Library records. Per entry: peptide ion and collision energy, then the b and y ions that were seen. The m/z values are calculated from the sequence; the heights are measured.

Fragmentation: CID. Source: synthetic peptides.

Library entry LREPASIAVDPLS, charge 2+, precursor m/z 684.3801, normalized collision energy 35
270.192[2] [b2]
316.187[37] [y3]
327.682[1] [b6^2]
399.235[3] [b3]
419.743[2] [b8^2]
431.214[39] [y4]
469.277[2] [b9^2]
496.288[3] [b4]
526.790[5] [b10^2]
530.282[6] [y5]
567.325[12] [b5]
575.317[19] [b11^2]
601.319[23] [y6]
627.838[3] [y12^2]
631.859[38] [b12^2]
654.357[7] [b6]
714.403[4] [y7]
767.441[40] [b7]
801.435[4] [y8]
838.478[20] [b8]
937.547[90] [b9]
969.525[4] [y10]
1052.573[100] [b10]
1098.568[4] [y11]

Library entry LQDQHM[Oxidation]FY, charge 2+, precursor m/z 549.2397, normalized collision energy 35
182.081[10] [y1]
242.150[32] [b2]
329.150[14] [y2]
357.177[10] [b3]
371.155[1] [y5^2]
385.169[8] [b6^2]
428.668[2] [y6^2]
458.703[51] [b7^2]
476.185[13] [y3]
485.235[5] [b4]
492.698[18] [y7^2]
613.244[14] [y4]
622.294[10] [b5]
741.302[11] [y5]
769.330[18] [b6]
856.329[100] [y6]
916.398[22] [b7]
984.388[4] [y7]

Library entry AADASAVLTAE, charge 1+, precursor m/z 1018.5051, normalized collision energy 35
329.146[5] [b4]
487.215[7] [b6]
532.298[5] [y5]
586.283[41] [b7]
603.335[5] [y6]
690.367[5] [y7]
699.367[48] [b8]
761.404[5] [y8]
800.415[86] [b9]
871.452[100] [b10]
876.431[2] [y9]

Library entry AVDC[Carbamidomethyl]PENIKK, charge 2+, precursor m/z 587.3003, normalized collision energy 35
171.113[5] [b2]
275.208[8] [y2]
286.140[12] [b3]
388.292[4] [y3]
444.734[82] [y7^2]
446.170[10] [b4]
502.335[100] [y4]
543.223[3] [b5]
551.782[18] [y9^2]
631.377[3] [y5]
672.266[5] [b6]
728.430[88] [y6]
786.309[2] [b7]
888.461[30] [y7]
899.393[20] [b8]
1003.488[61] [y8]
1027.488[5] [b9]